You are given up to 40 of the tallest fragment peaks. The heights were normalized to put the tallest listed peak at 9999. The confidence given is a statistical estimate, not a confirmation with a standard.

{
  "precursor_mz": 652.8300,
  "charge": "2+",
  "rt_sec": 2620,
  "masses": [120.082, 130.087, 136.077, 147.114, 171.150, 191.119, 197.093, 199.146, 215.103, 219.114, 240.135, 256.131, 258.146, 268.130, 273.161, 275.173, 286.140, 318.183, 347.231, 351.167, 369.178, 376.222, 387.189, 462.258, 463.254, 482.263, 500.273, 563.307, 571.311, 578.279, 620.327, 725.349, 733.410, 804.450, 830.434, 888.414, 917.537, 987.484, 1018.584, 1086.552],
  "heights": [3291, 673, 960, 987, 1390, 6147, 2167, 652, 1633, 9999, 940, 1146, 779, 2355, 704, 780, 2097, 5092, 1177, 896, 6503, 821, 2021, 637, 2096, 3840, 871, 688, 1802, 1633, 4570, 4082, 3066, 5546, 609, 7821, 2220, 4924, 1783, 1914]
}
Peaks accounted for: F immonium = 120.08, y1-NH3 = 130.09, Y immonium = 136.08, y1 = 147.11, VV-CO internal = 171.15, a2 = 191.12, VV internal = 199.15, b2 = 219.11, y2-NH3 = 258.15, y2 = 275.17, b3 = 318.18, y3 = 376.22, y4 = 463.25, y5 = 578.28, y6 = 725.35, y7 = 888.41, y8 = 987.48, y9 = 1086.55
Putative IDs:
#1 AFVVYFDSTQK	confident
Elemental formula: C62H89N13O18
Calculated monoisotopic mass: 1303.6449 Da
Matched intensity: 53%
Bonds covered: 9 of 10
From protein: Alpha- and gamma-adaptin-binding protein p34 (AAGAB, Q6PD74)
Organism: Homo sapiens
Precursor neutral mass: 1303.645 Da
Stretches of unproven order: A1-F2

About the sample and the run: Organism(s): Homo sapiens. Fragmentation type: HCD.